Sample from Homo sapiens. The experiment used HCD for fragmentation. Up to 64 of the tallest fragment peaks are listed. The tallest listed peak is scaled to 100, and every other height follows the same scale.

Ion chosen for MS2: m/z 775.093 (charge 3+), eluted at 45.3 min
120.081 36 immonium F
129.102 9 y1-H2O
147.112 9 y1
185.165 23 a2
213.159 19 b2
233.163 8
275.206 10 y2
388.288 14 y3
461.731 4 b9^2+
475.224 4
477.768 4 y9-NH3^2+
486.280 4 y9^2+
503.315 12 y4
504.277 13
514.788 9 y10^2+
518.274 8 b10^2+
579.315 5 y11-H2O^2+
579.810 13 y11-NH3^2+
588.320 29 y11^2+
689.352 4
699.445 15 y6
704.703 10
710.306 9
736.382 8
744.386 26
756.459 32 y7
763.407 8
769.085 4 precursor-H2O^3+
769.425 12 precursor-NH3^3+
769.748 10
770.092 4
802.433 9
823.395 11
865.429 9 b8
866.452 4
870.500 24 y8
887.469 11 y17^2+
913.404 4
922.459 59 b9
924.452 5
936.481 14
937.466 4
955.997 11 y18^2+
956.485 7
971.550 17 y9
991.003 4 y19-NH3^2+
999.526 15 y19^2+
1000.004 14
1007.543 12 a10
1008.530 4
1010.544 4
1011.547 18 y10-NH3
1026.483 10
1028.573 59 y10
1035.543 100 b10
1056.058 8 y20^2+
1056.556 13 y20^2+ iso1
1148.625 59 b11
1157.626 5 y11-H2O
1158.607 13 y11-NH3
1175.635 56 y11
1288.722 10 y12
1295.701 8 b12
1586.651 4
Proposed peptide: VLLSHGEEGIIFGTNGPVDLKK 99%
Modified residues: none
Formula: C105H171N27O32
Calculated mass: 2322.2583 Da
Matched intensity: 80%
Backbone bonds with an ion: 17 of 21
Source protein: Caspase-3 (CASP3, P42574)
Protein's organism: Homo sapiens
Precursor neutral mass: 2322.257 Da
Order taken from the database: V1-L2, G6-E8, P17-V18